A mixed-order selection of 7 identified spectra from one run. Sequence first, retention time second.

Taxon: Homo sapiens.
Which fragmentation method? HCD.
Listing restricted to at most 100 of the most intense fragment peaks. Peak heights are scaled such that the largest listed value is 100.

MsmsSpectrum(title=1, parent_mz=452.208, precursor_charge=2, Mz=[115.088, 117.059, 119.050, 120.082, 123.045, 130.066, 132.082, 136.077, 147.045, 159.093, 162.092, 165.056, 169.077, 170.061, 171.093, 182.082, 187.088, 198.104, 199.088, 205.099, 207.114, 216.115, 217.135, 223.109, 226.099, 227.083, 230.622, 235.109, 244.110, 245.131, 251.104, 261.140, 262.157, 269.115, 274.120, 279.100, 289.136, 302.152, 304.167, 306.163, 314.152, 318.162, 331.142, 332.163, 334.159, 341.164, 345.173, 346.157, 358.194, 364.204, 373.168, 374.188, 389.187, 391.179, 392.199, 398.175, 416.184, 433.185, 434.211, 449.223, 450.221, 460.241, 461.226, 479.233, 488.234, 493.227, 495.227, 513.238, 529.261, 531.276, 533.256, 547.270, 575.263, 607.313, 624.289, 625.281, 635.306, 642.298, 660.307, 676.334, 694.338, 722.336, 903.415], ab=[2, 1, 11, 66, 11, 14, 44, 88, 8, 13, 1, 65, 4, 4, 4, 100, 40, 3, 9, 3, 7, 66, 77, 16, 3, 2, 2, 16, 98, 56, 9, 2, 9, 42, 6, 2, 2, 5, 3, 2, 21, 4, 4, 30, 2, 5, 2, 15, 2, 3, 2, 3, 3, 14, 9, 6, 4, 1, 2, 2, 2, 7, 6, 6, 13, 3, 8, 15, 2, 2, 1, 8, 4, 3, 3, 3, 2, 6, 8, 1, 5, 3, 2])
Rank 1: GWFPFSY - 98%
Peak labels: 182.082 = y1 +Y | 269.115 = y2 +S | 416.184 = y3 +F | 513.238 = y4 +P | 660.307 = y5 +F | 244.110 = b2 +GW | 391.179 = b3 +F | 488.234 = b4 +P | 635.306 = b5 +F | 722.336 = b6 +S | 251.104 = y2-H2O | 398.175 = y3-H2O | 495.227 = y4-H2O | 642.298 = y5-H2O | 226.099 = b2-H2O | 373.168 = b3-H2O | 216.115 = a2 | 694.338 = a6 | 903.415 = prec | 207.114 = internal FS-CO | 217.135 = internal FP-CO | 235.109 = internal FS | 245.131 = internal FP | 306.163 = internal WF-CO | 314.152 = internal PFS-H2O | 332.163 = internal PFS | 334.159 = internal WF | 392.199 = internal FPF | 479.233 = internal FPFS | 120.082 = immonium F | 136.077 = immonium Y | 159.093 = immonium W
Recorded at 56.8 min

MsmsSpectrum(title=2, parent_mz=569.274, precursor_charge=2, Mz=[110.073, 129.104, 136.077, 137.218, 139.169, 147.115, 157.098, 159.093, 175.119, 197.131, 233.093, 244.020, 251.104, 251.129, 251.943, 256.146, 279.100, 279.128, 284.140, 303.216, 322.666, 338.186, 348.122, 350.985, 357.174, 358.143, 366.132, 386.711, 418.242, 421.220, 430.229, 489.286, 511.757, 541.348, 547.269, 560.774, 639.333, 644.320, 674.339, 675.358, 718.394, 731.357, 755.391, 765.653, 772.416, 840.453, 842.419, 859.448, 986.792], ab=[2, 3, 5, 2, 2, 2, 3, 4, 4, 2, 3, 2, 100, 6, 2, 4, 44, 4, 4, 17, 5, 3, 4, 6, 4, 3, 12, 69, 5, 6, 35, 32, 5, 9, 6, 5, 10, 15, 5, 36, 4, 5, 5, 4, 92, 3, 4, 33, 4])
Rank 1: DYSPWADRK - 99%
Peak labels: 147.115 = y1 +K | 303.216 = y2 +R | 418.242 = y3 +D | 489.286 = y4 +A | 675.358 = y5 +W | 338.186 = y5^2 | 772.416 = y6 +P | 386.711 = y6^2 | 859.448 = y7 +S | 430.229 = y7^2 | 511.757 = y8^2 +Y | 279.100 = b2 +DY | 366.132 = b3 +S | 129.104 = y1-H2O | 755.391 = y6-NH3 | 842.419 = y7-NH3 | 421.220 = y7-H2O^2 | 348.122 = b3-H2O | 251.104 = a2 | 256.146 = internal PW-CO | 284.140 = internal PW | 136.077 = immonium Y | 159.093 = immonium W
Recorded at 24.3 min

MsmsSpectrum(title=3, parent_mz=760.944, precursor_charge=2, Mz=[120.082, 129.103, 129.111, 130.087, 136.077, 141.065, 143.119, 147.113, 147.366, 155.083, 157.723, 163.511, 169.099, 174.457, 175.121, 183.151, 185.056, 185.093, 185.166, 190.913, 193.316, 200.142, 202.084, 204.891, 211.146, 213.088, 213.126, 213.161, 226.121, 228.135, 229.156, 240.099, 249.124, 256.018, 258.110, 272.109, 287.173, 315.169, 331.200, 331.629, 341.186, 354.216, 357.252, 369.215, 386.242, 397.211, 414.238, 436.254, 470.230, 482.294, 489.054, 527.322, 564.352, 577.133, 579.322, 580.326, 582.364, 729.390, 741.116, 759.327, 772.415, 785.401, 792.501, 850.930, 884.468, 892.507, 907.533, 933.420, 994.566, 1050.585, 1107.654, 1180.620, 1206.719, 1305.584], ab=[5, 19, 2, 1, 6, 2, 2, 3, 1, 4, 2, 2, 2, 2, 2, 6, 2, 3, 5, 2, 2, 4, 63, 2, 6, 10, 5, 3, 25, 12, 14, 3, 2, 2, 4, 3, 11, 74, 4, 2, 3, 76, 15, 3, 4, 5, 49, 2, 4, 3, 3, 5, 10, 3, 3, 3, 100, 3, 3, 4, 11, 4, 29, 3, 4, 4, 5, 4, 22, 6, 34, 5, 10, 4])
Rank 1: SNLVISDPIPGAKPL - 99%
Peak labels: 229.156 = y2 +PL | 357.252 = y3 +K | 582.364 = y6 +PGA | 792.501 = y8 +PI | 907.533 = y9 +D | 994.566 = y10 +S | 1107.654 = y11 +I | 1206.719 = y12 +V | 202.084 = b2 +SN | 315.169 = b3 +L | 414.238 = b4 +V | 527.322 = b5 +I | 729.390 = b7 +SD | 211.146 = y2-H2O | 185.056 = b2-NH3 | 397.211 = b4-NH3 | 287.173 = a3 | 386.242 = a4 | 155.083 = internal PG | 185.093 = internal DP-CO | 185.166 = internal LV-CO | 200.142 = internal AK | 213.088 = internal DP | 213.161 = internal LV | 226.121 = internal PGA | 228.135 = internal NL | 354.216 = internal PGAK | 564.352 = internal PIPGAK
Recorded at 48.5 min

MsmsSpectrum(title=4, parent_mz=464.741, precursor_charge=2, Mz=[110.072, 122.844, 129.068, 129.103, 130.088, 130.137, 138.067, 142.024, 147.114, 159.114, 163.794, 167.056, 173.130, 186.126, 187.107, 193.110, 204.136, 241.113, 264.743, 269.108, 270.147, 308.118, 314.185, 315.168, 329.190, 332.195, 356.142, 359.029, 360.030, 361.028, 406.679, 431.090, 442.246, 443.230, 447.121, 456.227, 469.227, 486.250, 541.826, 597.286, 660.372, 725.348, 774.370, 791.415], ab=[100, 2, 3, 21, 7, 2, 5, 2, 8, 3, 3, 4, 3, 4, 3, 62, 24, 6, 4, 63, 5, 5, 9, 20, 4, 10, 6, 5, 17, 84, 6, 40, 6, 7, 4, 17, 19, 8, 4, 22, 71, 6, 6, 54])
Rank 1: HMSLQQGK - 99%
Peak labels: 147.114 = y1 +K | 204.136 = y2 +G | 332.195 = y3 +Q | 660.372 = y6 +SLQ | 791.415 = y7 +M | 269.108 = b2 +HM | 356.142 = b3 +S | 469.227 = b4 +L | 597.286 = b5 +Q | 725.348 = b6 +Q | 129.103 = y1-H2O | 130.088 = y1-NH3 | 186.126 = y2-H2O | 187.107 = y2-NH3 | 314.185 = y3-H2O | 315.168 = y3-NH3 | 442.246 = y4-H2O | 443.230 = y4-NH3 | 241.113 = a2 | 456.227 = prec-NH3^2 | 110.072 = immonium H
Recorded at 13.5 min

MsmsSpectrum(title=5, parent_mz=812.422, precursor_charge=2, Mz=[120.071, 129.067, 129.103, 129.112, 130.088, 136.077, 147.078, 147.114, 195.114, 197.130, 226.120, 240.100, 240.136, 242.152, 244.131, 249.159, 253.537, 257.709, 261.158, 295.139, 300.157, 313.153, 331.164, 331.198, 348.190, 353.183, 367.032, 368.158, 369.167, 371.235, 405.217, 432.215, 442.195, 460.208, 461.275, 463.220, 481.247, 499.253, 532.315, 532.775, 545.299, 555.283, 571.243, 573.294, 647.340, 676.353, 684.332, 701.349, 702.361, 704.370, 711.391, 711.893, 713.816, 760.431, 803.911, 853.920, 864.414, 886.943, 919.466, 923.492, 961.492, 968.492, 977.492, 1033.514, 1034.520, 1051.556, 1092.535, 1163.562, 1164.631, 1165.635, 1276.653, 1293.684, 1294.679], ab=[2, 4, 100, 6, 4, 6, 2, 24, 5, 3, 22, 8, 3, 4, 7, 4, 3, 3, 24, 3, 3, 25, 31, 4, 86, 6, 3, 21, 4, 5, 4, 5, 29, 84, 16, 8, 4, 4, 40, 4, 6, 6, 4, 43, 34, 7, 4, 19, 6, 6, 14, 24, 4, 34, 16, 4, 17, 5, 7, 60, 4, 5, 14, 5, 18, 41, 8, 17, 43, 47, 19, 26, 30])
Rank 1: SDKELQYIDAISNK - 99%
Peak labels: 147.114 = y1 +K | 261.158 = y2 +N | 348.190 = y3 +S | 461.275 = y4 +I | 532.315 = y5 +A | 647.340 = y6 +D | 760.431 = y7 +I | 923.492 = y8 +Y | 1051.556 = y9 +Q | 1164.631 = y10 +L | 1293.684 = y11 +E | 711.391 = y12^2 +K | 331.164 = b3 +SDK | 460.208 = b4 +E | 573.294 = b5 +L | 701.349 = b6 +Q | 864.414 = b7 +Y | 977.492 = b8 +I | 1092.535 = b9 +D | 1163.562 = b10 +A | 1276.653 = b11 +I | 129.103 = y1-H2O | 130.088 = y1-NH3 | 244.131 = y2-NH3 | 1034.520 = y9-NH3 | 313.153 = b3-H2O | 442.195 = b4-H2O | 555.283 = b5-H2O | 684.332 = b6-NH3 | 432.215 = a4 | 545.299 = a5 | 803.911 = prec-NH3^2 | 242.152 = internal LQ | 300.157 = internal IDA | 371.235 = internal KEL | 405.217 = internal LQY | 463.220 = internal YIDA | 136.077 = immonium Y | 711.893 = y12^2+i | 1165.635 = y10+i | 1294.679 = y11+i
Recorded at 37.8 min

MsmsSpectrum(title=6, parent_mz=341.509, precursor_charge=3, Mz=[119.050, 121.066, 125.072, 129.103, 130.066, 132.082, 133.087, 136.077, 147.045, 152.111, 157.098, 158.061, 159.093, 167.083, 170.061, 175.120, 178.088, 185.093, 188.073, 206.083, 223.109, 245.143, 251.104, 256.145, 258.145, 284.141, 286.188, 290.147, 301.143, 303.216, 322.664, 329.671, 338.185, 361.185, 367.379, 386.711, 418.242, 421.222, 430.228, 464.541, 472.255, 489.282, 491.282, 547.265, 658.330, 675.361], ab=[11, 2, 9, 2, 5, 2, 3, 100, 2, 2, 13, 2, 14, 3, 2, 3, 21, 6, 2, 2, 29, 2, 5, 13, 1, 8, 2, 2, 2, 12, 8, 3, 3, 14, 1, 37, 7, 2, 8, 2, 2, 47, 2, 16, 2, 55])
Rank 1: YSPWADRK - 99%
Peak labels: 303.216 = y2 +RK | 152.111 = y2^2 | 418.242 = y3 +D | 489.282 = y4 +A | 245.143 = y4^2 | 675.361 = y5 +W | 338.185 = y5^2 | 386.711 = y6^2 +P | 258.145 = y6^3 | 430.228 = y7^2 +S | 251.104 = b2 +YS | 129.103 = y1-H2O | 286.188 = y2-NH3 | 472.255 = y4-NH3 | 658.330 = y5-NH3 | 329.671 = y5-NH3^2 | 421.222 = y7-H2O^2 | 223.109 = a2 | 157.098 = internal SP-CO | 167.083 = internal SP-H2O | 185.093 = internal SP | 256.145 = internal PW-CO | 284.141 = internal PW | 136.077 = immonium Y | 159.093 = immonium W
Recorded at 11.1 min

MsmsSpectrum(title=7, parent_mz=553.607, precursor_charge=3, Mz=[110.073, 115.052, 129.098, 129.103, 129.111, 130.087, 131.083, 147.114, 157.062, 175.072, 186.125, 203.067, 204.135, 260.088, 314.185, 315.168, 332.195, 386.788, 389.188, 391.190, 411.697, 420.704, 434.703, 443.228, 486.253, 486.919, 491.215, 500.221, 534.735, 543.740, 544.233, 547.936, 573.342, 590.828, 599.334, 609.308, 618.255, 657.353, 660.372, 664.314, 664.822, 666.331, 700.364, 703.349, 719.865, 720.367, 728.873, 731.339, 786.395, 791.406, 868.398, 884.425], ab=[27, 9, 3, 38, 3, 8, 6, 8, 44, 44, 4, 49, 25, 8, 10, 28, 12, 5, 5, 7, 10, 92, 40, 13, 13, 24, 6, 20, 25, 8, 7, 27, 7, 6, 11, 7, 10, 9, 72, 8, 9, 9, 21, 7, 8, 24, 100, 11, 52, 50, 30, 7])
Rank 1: SDGSDRLHMSLQQGK - 99%
Peak labels: 147.114 = y1 +K | 204.135 = y2 +G | 332.195 = y3 +Q | 573.342 = y5 +LQ | 660.372 = y6 +S | 791.406 = y7 +M | 599.334 = y10^2 +RLH | 700.364 = y12^2 +SD | 728.873 = y13^2 +G | 486.253 = y13^3 | 786.395 = y14^2 +D | 203.067 = b2 +SD | 260.088 = b3 +G | 618.255 = b6 +SDR | 731.339 = b7 +L | 868.398 = b8 +H | 434.703 = b8^2 | 500.221 = b9^2 +M | 543.740 = b10^2 +S | 664.314 = b12^2 +LQ | 129.103 = y1-H2O | 130.087 = y1-NH3 | 186.125 = y2-H2O | 314.185 = y3-H2O | 315.168 = y3-NH3 | 443.228 = y4-NH3 | 590.828 = y10-NH3^2 | 719.865 = y13-H2O^2 | 720.367 = y13-NH3^2 | 491.215 = b9-H2O^2 | 534.735 = b10-H2O^2 | 175.072 = a2 | 547.936 = prec-NH3^3 | 110.073 = immonium H
Recorded at 23.3 min